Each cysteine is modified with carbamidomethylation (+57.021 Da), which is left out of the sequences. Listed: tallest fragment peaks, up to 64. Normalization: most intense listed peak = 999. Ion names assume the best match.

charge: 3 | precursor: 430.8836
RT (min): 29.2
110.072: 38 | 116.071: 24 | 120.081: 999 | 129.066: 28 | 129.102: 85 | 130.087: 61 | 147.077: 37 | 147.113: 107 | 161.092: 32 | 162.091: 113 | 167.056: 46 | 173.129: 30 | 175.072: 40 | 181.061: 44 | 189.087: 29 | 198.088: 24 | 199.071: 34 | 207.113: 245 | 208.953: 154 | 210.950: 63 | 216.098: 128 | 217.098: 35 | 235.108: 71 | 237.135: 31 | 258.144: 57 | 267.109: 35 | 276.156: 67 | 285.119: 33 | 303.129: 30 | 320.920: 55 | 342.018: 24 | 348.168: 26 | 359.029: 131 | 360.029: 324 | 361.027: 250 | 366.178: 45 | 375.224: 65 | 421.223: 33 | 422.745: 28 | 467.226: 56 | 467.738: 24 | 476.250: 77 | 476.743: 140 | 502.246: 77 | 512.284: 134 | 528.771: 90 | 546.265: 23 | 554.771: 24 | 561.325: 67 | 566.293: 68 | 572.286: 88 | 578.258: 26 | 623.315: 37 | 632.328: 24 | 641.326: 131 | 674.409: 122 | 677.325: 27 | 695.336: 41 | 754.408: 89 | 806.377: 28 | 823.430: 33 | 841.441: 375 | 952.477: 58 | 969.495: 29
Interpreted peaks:
147.113	y1
276.156	y2
375.224	y3
512.284	y4
641.326	y5
754.408	y6
841.441	y7
421.223	y7(2+)
969.495	y8
528.771	y9(2+)
572.286	y10(2+)
235.108	b2
129.102	y1-H2O
130.087	y1-NH3
258.144	y2-H2O
623.315	y5-H2O
823.430	y7-H2O
952.477	y8-NH3
476.250	y8-H2O(2+)
476.743	y8-NH3(2+)
217.098	b2-H2O
207.113	a2
147.077	int(SS-CO)
175.072	int(SS)
198.088	int(SQ-H2O)
216.098	int(SQ)
237.135	int(HV)
267.109	int(EH)
285.119	int(SSQ-H2O)
303.129	int(SSQ)
348.168	int(EHV-H2O)
366.178	int(EHV)
467.226	int(SLEH)
110.072	imm. H
120.081	imm. F
Assignment: FSSQSLEHVEK
Confidence: 99%
Theoretical neutral mass: 1289.6252 Da | Explained intensity: 65% | Bonds covered: 10 of 10 | Observed mass: 1289.629 Da | Residues whose order the peaks leave open: none

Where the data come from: Source species: Homo sapiens. The data were collected using HCD fragmentation.